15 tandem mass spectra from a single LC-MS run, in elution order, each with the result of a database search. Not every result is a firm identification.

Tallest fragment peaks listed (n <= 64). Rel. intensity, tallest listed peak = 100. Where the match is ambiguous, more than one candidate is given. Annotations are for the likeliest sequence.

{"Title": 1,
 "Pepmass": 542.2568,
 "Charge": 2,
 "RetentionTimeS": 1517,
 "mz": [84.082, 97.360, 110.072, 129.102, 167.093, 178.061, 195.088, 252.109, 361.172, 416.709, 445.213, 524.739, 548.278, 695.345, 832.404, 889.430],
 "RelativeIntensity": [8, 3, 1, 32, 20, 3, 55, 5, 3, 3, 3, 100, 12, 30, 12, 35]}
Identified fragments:
* 548.278 = y5
* 695.345 = y6
* 832.404 = y7
* 416.709 = y7++
* 889.430 = y8
* 445.213 = y8++
* 195.088 = b2
* 252.109 = b3
* 167.093 = a2
* 110.072 = imm H
Match: GHGHFTQSGR
Est. probability: 90%
Also possible: none in contention
Formula: C45H66N18O14
Error: -1.4 ppm
Cleavages seen: 4 of 9
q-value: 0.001
Protein's organism: Pseudomonas putida

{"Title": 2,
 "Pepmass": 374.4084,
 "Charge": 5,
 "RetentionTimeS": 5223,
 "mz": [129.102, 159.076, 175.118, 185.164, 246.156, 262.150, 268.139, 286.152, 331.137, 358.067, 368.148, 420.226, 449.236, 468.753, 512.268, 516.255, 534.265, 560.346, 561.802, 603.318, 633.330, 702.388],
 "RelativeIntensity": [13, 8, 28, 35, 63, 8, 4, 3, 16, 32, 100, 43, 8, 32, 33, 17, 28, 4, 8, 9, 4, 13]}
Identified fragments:
* 175.118 = y1
* 246.156 = y2
* 603.318 = y5
* 702.388 = y6
* 420.226 = y7++
* 468.753 = y8++
* 512.268 = y9++
* 561.802 = y10++
* 286.152 = b2
* 534.265 = b4
* 633.330 = b5
* 268.139 = b2-H2O
* 516.255 = b4-H2O
Match: ERFTVLVSPHVNKDAR
Est. probability: 99%
Also possible: none in contention
Formula: C82H134N26O24
Error: -0.4 ppm
Cleavages seen: 11 of 15
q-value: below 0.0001
Protein's organism: Pseudomonas putida

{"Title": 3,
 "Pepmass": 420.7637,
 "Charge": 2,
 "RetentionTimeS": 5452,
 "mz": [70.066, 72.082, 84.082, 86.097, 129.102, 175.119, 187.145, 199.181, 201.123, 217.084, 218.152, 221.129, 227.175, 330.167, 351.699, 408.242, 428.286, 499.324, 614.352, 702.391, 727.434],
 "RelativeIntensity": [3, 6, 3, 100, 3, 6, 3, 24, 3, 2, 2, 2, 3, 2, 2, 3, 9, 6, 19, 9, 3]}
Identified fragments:
* 218.152 = y2
* 428.286 = y4
* 499.324 = y5
* 614.352 = y6
* 727.434 = y7
* 227.175 = b2
* 129.102 = y1-H2O
* 201.123 = y2-NH3
* 199.181 = a2
* 70.066 = imm P
* 84.082 = imm K-NH3
* 86.097 = imm L/I
Match: LLDAPLAK
Est. probability: 99%
Also possible: none in contention
Formula: C39H69N9O11
Error: +1.4 ppm
Cleavages seen: 5 of 7
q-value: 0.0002
Protein's organism: Pseudomonas putida

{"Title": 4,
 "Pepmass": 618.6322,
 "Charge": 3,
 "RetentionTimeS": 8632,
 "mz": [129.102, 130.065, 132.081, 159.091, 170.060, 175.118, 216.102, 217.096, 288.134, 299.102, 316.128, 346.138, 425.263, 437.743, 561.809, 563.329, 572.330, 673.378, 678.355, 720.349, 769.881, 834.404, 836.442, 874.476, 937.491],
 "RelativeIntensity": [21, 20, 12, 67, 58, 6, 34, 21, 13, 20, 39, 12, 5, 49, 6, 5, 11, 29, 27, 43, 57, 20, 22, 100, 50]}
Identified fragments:
* 175.118 = y1
* 425.263 = y3
* 572.330 = y4
* 673.378 = y5
* 836.442 = y6
* 937.491 = y7
* 561.809 = y9++
* 720.349 = y12++
* 769.881 = y13++
* 834.404 = y14++
* 316.128 = b2
* 288.134 = a2
* 159.091 = imm W
Match: WEVSDDGKTYTFHLR
Est. probability: 99%
Also possible: none in contention
Formula: C84H120N22O26
Error: +0.2 ppm
Cleavages seen: 10 of 14
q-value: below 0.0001
Protein's organism: Pseudomonas putida

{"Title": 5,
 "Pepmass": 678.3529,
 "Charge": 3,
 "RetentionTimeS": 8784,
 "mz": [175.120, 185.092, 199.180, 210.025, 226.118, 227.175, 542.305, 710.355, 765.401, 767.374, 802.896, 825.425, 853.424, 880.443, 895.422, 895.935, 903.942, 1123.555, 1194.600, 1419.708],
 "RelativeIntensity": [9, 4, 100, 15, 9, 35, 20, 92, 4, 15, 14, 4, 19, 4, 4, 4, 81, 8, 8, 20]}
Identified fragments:
* 175.120 = y1
* 765.401 = y6
* 880.443 = y7
* 1123.555 = y9
* 1194.600 = y10
* 1419.708 = y12
* 710.355 = y12++
* 767.374 = y13++
* 802.896 = y14++
* 853.424 = y15++
* 903.942 = y16++
* 227.175 = b2
* 895.422 = y16-NH3++
* 199.180 = a2
* 226.118 = PQ internal
Match: LLTTANPQADKDMQLFAR
Est. probability: 99%
Also possible: none in contention
Formula: C88H145N25O28S
Error: -2.1 ppm
Cleavages seen: 10 of 17
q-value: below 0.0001
Protein's organism: Pseudomonas putida

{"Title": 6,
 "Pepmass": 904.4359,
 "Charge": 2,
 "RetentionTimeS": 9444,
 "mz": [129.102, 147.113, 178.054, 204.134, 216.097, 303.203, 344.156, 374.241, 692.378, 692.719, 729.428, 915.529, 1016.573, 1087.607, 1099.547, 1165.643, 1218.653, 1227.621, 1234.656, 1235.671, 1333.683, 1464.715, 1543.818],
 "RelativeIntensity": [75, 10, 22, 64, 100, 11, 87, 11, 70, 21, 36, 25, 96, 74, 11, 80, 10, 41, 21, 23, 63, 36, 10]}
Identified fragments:
* 147.113 = y1
* 204.134 = y2
* 303.203 = y3
* 374.241 = y4
* 729.428 = y7
* 915.529 = y9
* 1016.573 = y10
* 1087.607 = y11
* 1218.653 = y12
* 1333.683 = y13
* 1464.715 = y14
* 216.097 = b2
* 344.156 = b3
* 129.102 = y1-H2O
Match: SQQMDMATSVVQQAVGK
Est. probability: 99%
Also possible: none in contention
Formula: C73H126N22O27S2
Error: -1.8 ppm
Cleavages seen: 12 of 16
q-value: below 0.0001
Protein's organism: Pseudomonas putida

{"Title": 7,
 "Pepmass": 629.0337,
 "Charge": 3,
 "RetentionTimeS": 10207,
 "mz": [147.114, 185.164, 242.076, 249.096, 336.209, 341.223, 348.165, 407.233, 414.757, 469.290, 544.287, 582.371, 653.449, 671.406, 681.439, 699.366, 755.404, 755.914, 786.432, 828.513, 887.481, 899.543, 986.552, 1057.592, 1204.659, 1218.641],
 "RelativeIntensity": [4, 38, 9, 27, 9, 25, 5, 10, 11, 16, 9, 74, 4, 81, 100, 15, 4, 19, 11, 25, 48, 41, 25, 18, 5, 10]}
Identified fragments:
* 147.114 = y1
* 671.406 = y6
* 336.209 = y6++
* 786.432 = y7
* 887.481 = y8
* 986.552 = y9
* 1057.592 = y10
* 1204.659 = y11
* 469.290 = b5
* 582.371 = b6
* 681.439 = b7
* 341.223 = b7++
* 828.513 = b8
* 414.757 = b8++
* 899.543 = b9
* 653.449 = a7
Match: RAGLAIVFAVTDPELGKK
Est. probability: 99%
Also possible: none in contention
Formula: C86H145N23O24
Error: -2.1 ppm
Cleavages seen: 9 of 17
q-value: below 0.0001
Protein's organism: Pseudomonas putida

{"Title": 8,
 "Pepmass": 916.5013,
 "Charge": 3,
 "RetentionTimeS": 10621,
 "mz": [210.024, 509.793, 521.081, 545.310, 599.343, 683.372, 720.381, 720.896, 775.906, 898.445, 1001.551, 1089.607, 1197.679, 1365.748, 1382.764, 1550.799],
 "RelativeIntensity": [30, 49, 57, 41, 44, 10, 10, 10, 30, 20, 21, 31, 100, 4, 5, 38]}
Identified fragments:
* 1001.551 = y10
* 1197.679 = y12
* 599.343 = y12++
* 1382.764 = y14
* 509.793 = b9++
* 1089.607 = b10
* 545.310 = b10++
* 1365.748 = b12
* 683.372 = b12++
* 1550.799 = b14
* 775.906 = b14++
Match: RLHLVDLNGAFEGQPVNGEVVTAIAK
Est. probability: 60%
Also possible: none in contention

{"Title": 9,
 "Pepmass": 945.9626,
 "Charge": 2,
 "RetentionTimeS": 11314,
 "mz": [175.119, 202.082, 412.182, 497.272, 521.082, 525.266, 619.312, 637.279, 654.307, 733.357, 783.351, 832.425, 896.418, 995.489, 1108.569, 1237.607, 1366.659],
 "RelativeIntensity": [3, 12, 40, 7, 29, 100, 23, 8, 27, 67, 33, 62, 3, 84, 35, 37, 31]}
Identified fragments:
* 175.119 = y1
* 619.312 = y6
* 733.357 = y7
* 832.425 = y8
* 995.489 = y9
* 1108.569 = y10
* 1237.607 = y11
* 1366.659 = y12
* 412.182 = b4
* 525.266 = b5
* 654.307 = b6
* 783.351 = b7
* 637.279 = b6-NH3
* 497.272 = a5
* 202.082 = SN internal
Match: (-17.03)-QVSNLEELYVNGSQTAR
Est. probability: 99%
Also possible: none in contention
Formula: C80H127N23O30
Error: -0.7 ppm
Cleavages seen: 9 of 16
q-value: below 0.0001
Protein's organism: Pseudomonas putida

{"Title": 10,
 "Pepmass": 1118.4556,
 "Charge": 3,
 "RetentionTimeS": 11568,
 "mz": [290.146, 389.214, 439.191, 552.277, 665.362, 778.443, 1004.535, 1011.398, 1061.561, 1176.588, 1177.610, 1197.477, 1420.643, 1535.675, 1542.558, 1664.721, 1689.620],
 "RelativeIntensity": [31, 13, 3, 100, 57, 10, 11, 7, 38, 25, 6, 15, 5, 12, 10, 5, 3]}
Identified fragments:
* 290.146 = y2
* 389.214 = y3
* 665.362 = y5
* 778.443 = y6
* 1004.535 = y8
* 1061.561 = y9
* 1176.588 = y10
* 1420.643 = y12
* 1535.675 = y13
* 1664.721 = y14
* 439.191 = b4
* 552.277 = b5
* 1011.398 = b10
* 1197.477 = b11
* 1542.558 = b14
* 1689.620 = b15
Match: SVHDIGDDDGWDDDFEDDEDGPEIIYVRD
Est. probability: 99%
Also possible: none in contention
Formula: C142H197N35O60
Error: +0.3 ppm
Cleavages seen: 15 of 28
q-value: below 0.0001
Protein's organism: Pseudomonas putida

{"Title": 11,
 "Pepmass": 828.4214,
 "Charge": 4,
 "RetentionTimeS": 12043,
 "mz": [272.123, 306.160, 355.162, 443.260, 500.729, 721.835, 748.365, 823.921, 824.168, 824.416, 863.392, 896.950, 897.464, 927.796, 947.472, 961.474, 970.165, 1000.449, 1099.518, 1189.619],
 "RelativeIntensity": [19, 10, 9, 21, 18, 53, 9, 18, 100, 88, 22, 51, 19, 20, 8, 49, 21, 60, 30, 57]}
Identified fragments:
* 306.160 = y2
* 748.365 = y6
* 863.392 = y7
* 1000.449 = y8
* 500.729 = y8++
* 1099.518 = y9
* 896.950 = y16++
* 961.474 = y17++
* 947.472 = b9
* 272.123 = b3-H2O
* 823.921 = parent-H2O++++
* 824.168 = parent-NH3++++
* 443.260 = VTNK internal
* 824.416 = parent-NH3++++ M+1
Match: STTLKEASEVTNKEGTLAHTLVHDALEEMR
Est. probability: 90%
Also possible: none in contention
Formula: C139H232N40O51S
Error: +1.6 ppm
Cleavages seen: 8 of 29
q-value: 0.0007
Protein's organism: Pseudomonas putida

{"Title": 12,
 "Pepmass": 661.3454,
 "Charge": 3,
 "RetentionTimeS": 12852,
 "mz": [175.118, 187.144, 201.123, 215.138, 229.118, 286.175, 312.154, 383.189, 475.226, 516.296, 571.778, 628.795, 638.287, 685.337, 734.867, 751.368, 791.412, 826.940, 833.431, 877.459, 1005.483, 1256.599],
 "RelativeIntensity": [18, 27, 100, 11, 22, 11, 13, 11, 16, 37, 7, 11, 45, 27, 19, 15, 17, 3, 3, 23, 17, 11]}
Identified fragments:
* 175.118 = y1
* 516.296 = y4
* 833.431 = y7
* 1005.483 = y9
* 571.778 = y10++
* 1256.599 = y12
* 628.795 = y12++
* 685.337 = y13++
* 734.867 = y14++
* 791.412 = y15++
* 826.940 = y16++
* 877.459 = y17++
* 229.118 = b2
* 312.154 = b3-H2O
* 383.189 = b4-H2O
* 201.123 = a2
* 187.144 = IT-CO internal
* 215.138 = IT internal
* 286.175 = ITA internal
Match: DITALVLGGHGDSMVPLMR
Est. probability: 99%
Also possible: none in contention
Formula: C85H144N24O26S2
Error: +0.9 ppm
Cleavages seen: 11 of 18
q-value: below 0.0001
Protein's organism: Pseudomonas putida

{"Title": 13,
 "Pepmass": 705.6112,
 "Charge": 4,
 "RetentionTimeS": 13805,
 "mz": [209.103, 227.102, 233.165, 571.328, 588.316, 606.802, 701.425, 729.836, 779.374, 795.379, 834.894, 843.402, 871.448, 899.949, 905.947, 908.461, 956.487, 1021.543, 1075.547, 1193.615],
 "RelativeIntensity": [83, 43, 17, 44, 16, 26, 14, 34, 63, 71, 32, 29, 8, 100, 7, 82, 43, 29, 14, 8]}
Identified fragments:
* 588.316 = y5
* 1075.547 = y10
* 606.802 = y11++
* 729.836 = y13++
* 779.374 = y14++
* 843.402 = y15++
* 899.949 = y16++
* 956.487 = y17++
* 209.103 = b2
* 795.379 = b7
* 908.461 = b8
* 1021.543 = b9
* 834.894 = y15-NH3++
* 227.102 = PE internal
Match: AHPEVFNLLLQVMDHGTLTDNNGRK
Est. probability: 90%
Also possible: none in contention
Formula: C122H195N37O38S
Error: -1.0 ppm
Cleavages seen: 10 of 24
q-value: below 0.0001
Protein's organism: Pseudomonas putida

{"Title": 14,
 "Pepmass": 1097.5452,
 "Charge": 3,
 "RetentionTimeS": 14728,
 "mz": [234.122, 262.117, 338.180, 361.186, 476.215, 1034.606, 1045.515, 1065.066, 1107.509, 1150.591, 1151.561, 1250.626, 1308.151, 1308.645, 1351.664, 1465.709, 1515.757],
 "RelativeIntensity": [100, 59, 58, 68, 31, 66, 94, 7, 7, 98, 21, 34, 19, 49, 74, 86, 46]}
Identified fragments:
* 1034.606 = y9
* 1150.591 = y20++
* 1250.626 = y22++
* 1308.151 = y23++
* 1351.664 = y24++
* 1465.709 = y26++
* 262.117 = b2
* 361.186 = b3
* 476.215 = b4
* 234.122 = a2
* 1308.645 = y23++ M+1
Match: NFVDLSDSIGDQIEEHLTQDPTHNLALIR
Est. probability: 90%
Also possible: none in contention
Formula: C142H224N40O50
Error: -2.3 ppm
Cleavages seen: 8 of 28
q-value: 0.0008
Protein's organism: Pseudomonas putida

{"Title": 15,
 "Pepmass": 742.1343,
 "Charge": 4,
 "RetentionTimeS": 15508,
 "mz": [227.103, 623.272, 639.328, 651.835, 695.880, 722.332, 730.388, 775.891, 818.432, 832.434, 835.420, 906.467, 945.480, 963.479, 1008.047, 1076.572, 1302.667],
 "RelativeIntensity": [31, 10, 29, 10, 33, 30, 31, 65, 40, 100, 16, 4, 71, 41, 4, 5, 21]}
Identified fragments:
* 623.272 = y5
* 722.332 = y6
* 835.420 = y7
* 906.467 = y8
* 963.479 = y9
* 1076.572 = y10
* 1302.667 = y12
* 651.835 = y12++
* 639.328 = b12++
* 695.880 = b13++
* 775.891 = b14++
* 832.434 = b15++
* 945.480 = b17++
* 227.103 = PE internal
Match: RPGDDAIRPLGEIC(+57.02)LPELGALVDEMTK
Est. probability: 90%
Also possible: none in contention
Formula: C127H213N35O42S2
Error: +1.1 ppm
Cleavages seen: 10 of 26
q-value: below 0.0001
Protein's organism: Pseudomonas putida

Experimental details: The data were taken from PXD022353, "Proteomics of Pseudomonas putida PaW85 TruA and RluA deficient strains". Organism(s): Pseudomonas putida KT2440. Experimental condition: strain: PaW85 (KT2440 isogenic); material: whole cells; genotype: truA deletion; medium: M9 glucose + casamino acids; time: mid-log phase. The proteins underwent trypsin digestion. Measurements were performed with LTQ Orbitrap XL as the instrument.